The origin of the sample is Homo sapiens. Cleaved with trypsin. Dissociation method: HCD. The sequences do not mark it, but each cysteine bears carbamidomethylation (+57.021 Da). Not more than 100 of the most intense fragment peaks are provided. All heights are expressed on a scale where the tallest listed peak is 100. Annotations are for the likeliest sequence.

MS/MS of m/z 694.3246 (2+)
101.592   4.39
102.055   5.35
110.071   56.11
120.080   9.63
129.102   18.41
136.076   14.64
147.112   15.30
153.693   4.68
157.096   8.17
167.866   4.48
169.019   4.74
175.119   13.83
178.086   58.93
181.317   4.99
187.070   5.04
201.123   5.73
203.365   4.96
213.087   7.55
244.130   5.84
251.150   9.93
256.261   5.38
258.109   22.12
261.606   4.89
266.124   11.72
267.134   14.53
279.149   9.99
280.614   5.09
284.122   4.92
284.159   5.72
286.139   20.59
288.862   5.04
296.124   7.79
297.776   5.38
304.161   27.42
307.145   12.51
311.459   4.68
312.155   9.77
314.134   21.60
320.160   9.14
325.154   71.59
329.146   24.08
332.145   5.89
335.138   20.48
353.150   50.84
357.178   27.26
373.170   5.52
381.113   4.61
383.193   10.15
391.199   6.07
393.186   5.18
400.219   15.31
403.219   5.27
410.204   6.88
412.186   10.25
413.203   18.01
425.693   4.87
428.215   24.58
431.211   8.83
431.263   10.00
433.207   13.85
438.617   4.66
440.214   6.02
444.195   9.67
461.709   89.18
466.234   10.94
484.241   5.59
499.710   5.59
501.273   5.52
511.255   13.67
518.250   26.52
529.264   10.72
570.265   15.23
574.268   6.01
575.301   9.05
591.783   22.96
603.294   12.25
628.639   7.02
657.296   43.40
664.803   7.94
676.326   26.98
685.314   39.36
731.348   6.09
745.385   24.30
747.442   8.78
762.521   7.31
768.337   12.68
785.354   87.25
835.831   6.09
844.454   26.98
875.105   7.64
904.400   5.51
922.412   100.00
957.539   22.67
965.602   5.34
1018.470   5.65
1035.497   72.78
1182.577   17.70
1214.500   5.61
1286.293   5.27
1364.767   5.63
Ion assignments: y1 175.119, y2 304.161, y3 433.207, y4 570.265, y5 657.296, y5^2 329.146, y6 785.354, y6^2 393.186, y7 922.412, y7^2 461.709, y8 1035.497, y8^2 518.250, y9 1182.577, y9^2 591.783, b2 353.150, b3 466.234, b4 603.294, b5 731.348, y6-NH3 768.337, y7-H2O 904.400, y8-NH3 1018.470, b2-H2O 335.138, b5-H2O^2 357.178, a1 178.086, a2 325.154, a4 575.301, p-H2O^2 685.314, int. LH 251.150, int. HQ 266.124, E immonium 102.055, H immonium 110.071, F immonium 120.080, Y immonium 136.076
Proposed peptide: [+42.0106]-YFLHQSHEER
P(correct): 0.99
Calculated mass: 1386.6317 Da | Error: +2.1 ppm | Explained intensity: 61% | Cleavages seen: 9 of 9 | Protein's organism: Homo sapiens | Precursor neutral mass: 1386.635 Da | Order not shown by the fragments: none